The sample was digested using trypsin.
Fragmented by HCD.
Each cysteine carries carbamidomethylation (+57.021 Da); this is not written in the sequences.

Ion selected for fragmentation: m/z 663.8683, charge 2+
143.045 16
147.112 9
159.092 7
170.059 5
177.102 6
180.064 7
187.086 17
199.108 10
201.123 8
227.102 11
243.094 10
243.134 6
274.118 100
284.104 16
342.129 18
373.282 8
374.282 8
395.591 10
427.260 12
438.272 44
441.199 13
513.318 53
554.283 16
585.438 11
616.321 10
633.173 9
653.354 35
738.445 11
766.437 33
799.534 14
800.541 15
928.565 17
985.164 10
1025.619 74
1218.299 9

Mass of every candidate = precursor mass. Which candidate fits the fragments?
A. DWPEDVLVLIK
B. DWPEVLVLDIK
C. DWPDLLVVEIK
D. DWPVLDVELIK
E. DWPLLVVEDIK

The answer is A, DWPEDVLVLIK. The number of matched b and y ions is 7 for A, 5 for B, 4 for C, 5 for D and 4 for E.

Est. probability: 99%
Marked peaks: 147.112 (y1); 159.092 (immonium W); 199.108 (int. PE-CO); 227.102 (int. PE); 274.118 (a2); 284.104 (b2-H2O); 342.129 (int. PED); 373.282 (y3); 427.260 (int. DVLV); 441.199 (int. PEDV); 513.318 (y9++); 554.283 (int. PEDVL); 585.438 (y5); 653.354 (int. PEDVLV); 799.534 (y7); 928.565 (y8); 1025.619 (y9)